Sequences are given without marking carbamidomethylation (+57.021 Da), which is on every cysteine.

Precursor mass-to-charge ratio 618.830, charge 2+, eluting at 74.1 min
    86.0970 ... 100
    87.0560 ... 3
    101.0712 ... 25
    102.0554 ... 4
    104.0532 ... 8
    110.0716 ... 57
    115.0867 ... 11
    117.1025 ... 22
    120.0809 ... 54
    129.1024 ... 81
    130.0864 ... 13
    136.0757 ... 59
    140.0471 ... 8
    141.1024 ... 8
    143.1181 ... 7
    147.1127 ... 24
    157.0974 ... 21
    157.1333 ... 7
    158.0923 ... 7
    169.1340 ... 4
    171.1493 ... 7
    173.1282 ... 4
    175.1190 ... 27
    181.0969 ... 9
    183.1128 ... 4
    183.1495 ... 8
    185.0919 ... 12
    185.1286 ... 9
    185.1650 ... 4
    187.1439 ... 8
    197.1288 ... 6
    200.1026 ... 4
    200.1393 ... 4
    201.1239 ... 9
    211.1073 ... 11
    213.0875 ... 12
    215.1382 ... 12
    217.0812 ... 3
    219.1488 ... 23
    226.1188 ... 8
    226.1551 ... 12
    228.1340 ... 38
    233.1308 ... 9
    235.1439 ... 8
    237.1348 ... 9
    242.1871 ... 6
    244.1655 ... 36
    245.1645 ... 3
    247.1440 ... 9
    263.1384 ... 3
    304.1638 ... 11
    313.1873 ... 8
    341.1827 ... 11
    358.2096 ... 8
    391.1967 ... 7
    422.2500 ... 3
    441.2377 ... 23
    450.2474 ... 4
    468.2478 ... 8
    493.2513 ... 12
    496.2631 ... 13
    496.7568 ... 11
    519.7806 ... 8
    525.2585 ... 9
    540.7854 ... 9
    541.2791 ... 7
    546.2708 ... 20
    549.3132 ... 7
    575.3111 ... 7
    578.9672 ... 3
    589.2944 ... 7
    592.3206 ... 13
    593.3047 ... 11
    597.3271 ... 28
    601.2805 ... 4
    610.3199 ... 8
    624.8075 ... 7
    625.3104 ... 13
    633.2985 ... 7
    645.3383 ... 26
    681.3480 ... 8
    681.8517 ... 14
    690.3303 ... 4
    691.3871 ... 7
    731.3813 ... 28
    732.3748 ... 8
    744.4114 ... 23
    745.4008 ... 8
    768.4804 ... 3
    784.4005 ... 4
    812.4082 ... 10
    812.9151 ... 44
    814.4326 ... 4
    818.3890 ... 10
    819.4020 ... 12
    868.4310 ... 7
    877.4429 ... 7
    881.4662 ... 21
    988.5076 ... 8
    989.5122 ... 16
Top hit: (carb)-LAQHVVGMNPK (0.90)
Chemical formula: C53H89N17O15S | Explained intensity: 47% | Source protein: Elongation factor Ts, mitochondrial (v1g215604, A7SPW6) | Precursor neutral mass: 1235.645 Da | Residues the ladder does not order: G7-M8
Peak identities:
147.1127: y(1)
244.1655: y(2)
358.2096: y(3)
546.2708: y(5)
645.3383: y(6)
744.4114: y(7)
881.4662: y(8)
441.2377: y(8)++
540.7854: y(10)++
157.0974: b(1)
228.1340: b(2)
493.2513: b(4)
592.3206: b(5)
691.3871: b(6)
130.0864: y(1)-NH3
226.1551: y(2)-H2O
341.1827: y(3)-NH3
496.7568: y(9)-NH3++
731.3813: b(7)-NH3
129.1024: a(1)
200.1393: a(2)
610.3199: precursor-NH3++
200.1026: AQ internal
237.1348: HV internal
86.0970: immonium L/I
87.0560: immonium N
101.0712: immonium Q
104.0532: immonium M
110.0716: immonium H

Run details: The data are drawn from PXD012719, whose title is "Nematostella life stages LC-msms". Sample source (organism): Nematostella vectensis. Proteins were cut into peptides with trypsin. Tandem mass spectra were obtained on Q Exactive by means of HCD fragmentation.